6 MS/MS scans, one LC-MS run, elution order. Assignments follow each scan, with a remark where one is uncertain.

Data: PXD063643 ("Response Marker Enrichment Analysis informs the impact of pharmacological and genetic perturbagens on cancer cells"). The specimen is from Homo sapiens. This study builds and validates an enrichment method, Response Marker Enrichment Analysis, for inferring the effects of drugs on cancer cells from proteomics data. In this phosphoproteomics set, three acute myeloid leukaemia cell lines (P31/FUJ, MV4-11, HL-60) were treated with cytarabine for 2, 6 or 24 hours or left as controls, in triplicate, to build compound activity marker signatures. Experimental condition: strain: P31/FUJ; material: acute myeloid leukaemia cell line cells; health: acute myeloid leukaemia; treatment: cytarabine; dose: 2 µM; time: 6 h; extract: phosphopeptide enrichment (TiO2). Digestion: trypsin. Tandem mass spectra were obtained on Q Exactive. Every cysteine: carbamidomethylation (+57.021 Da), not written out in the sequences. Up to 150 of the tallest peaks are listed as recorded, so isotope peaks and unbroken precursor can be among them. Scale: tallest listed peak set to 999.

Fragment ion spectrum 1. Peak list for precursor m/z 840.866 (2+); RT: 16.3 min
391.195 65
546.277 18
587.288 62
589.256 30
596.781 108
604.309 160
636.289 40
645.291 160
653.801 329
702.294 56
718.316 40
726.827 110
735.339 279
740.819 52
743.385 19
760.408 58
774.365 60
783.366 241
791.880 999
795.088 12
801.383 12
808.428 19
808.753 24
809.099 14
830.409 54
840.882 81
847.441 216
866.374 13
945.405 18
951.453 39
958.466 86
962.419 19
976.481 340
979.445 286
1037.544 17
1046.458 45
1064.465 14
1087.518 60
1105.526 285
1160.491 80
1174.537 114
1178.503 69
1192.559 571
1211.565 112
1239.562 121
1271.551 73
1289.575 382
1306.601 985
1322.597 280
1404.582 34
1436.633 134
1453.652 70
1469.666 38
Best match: LYNSEESRPYT[Phospho]NK
P(correct): 99%
Not ruled out: n/a
Calculated mass: 1679.7192 Da
Share of listed intensity explained: 74%
Backbone bonds with an ion: 5 of 12
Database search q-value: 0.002
Order taken from the database: L1-Y2, S4-E6, S7-R8, P9-Y10, T11-K13
Marked peaks: b3 391.195, b5-H2O 589.256, y10-H3PO4(2+) 596.781, y5-H3PO4 604.309, y11-H3PO4(2+) 653.801, y5 702.294, b6-H2O 718.316, y12-H3PO4(2+) 735.339, y6-H3PO4 760.408, parent-H3PO4(2+) 791.880, y7-H3PO4 847.441, y7 945.405, a8 951.453, b8-NH3 962.419, y8-H3PO4 976.481, b8 979.445, y9-H3PO4 1105.526, y10-H3PO4 1192.559, a10 1211.565, b10 1239.562, y11-H3PO4 1306.601, b11-H3PO4 1322.597, y11 1404.582, b12-H3PO4 1436.633, y12-H3PO4 1469.666

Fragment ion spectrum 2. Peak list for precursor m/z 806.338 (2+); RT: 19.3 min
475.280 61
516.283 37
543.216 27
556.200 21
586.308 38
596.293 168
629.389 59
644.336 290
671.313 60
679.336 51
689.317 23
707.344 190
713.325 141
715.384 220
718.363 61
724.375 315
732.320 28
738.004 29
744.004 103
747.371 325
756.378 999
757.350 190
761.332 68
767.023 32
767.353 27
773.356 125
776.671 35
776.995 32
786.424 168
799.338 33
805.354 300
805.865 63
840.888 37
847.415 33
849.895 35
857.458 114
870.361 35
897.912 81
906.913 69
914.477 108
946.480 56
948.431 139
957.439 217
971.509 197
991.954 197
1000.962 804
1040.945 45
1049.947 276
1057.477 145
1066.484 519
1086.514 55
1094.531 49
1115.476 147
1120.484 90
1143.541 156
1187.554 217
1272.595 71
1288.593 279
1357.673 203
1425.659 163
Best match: not identified

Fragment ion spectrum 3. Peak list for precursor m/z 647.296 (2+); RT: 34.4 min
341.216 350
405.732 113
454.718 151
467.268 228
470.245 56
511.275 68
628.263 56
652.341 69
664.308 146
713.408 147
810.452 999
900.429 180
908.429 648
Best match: SSPNPFVGS[Phospho]PPK
P(correct): 99%
Not ruled out: n/a
Calculated mass: 1292.5802 Da
Share of listed intensity explained: 89%
Backbone bonds with an ion: 3 of 11
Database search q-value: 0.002
Order taken from the database: S1-N4, P5-F6, V7-S9, P10-K12
Marked peaks: y3 341.216, y8-H3PO4(2+) 405.732, y8(2+) 454.718, y5-H3PO4 467.268, y10-H3PO4(2+) 511.275, y6 664.308, y7-H3PO4 713.408, y8-H3PO4 810.452, y8 908.429

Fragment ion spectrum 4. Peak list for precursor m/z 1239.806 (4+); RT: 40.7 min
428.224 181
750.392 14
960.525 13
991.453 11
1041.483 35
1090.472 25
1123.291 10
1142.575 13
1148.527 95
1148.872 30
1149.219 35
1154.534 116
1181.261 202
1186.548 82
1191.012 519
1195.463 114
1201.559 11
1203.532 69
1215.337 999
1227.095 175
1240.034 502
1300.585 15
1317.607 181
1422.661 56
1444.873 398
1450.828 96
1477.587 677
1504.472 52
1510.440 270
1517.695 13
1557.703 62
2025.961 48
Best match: no peptide assigned

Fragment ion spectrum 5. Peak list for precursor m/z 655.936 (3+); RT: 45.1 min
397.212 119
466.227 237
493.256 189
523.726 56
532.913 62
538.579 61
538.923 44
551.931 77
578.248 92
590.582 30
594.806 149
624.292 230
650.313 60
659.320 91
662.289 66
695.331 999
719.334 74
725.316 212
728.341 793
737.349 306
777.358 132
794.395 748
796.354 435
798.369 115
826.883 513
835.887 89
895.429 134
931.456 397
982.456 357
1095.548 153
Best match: VGS[Phospho]ASS[Phospho]EGSIHVAMGNFR
P(correct): 45%
Not ruled out: VGS[Phospho]AS[Phospho]SEGSIHVAMGNFR (40%)
Marked peaks (top candidate): y8(2+) 466.227, y4 493.256, y11(2+) 594.806, y5 624.292, y12-H2O(2+) 650.313, y12(2+) 659.320, y6 695.331, y14-H3PO4(2+) 737.349, y7-NH3 777.358, y7 794.395, y8 931.456
Looks chimeric with: DVLSVAFSSDNR (2+, m/z 655.32): y5 578.248, y6 725.316, y7 796.354, y8 895.429, y9 982.456, y10 1095.548

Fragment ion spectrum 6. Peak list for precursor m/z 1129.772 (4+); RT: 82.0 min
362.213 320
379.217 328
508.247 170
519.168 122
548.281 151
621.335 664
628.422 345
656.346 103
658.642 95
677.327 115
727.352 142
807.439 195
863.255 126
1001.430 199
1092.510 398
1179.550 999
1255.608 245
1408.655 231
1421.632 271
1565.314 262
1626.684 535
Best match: unknown